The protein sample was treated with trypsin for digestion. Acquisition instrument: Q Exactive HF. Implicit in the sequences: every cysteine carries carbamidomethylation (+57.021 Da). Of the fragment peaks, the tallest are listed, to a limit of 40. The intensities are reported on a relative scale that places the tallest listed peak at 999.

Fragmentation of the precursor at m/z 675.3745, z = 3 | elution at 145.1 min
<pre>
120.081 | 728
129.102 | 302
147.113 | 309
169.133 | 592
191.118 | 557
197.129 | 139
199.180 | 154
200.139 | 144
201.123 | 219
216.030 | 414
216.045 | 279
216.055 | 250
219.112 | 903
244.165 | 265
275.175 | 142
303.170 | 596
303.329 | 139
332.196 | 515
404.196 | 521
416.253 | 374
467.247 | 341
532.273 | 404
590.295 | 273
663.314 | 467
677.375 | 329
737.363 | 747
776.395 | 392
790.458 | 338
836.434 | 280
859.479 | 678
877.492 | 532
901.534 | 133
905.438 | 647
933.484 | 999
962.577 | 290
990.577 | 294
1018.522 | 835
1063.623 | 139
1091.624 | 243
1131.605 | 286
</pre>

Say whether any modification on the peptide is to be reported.
No modifications to list.

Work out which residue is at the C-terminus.
Lysine (K).

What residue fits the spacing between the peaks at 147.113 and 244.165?
The match is proline (P): gap 97.052, residue mass 97.053.

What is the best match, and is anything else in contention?
  FRLPYISITPVFSVCPK - secure

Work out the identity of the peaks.
y8 at 933.484, y6 at 737.363, F immonium at 120.081, b7-H2O at 859.479, int PV-CO at 169.133, b7 at 877.492, y3 at 404.196, y8++ at 467.247, b6 at 790.458, b5 at 677.375, y1 at 147.113, y1-H2O at 129.102, b8 at 990.577, a8 at 962.577, y7 at 836.434, y5 at 590.295, y2 at 244.165, b9 at 1091.624, int IS at 201.123, int PV at 197.129, a9 at 1063.623

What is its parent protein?
Anaerobic ribonucleoside-triphosphate reductase (nrdD, B9L713, Nautilia profundicola), residues 656 to 672.

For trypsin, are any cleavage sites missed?
1 missed: after R2.

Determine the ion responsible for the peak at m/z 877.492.
m/z: 877.492 | Ion: b7 | Description: the first 7 residues (FRLPYIS), charge 1+

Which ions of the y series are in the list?
y1, y2, y3, y5, y6, y7 and y8.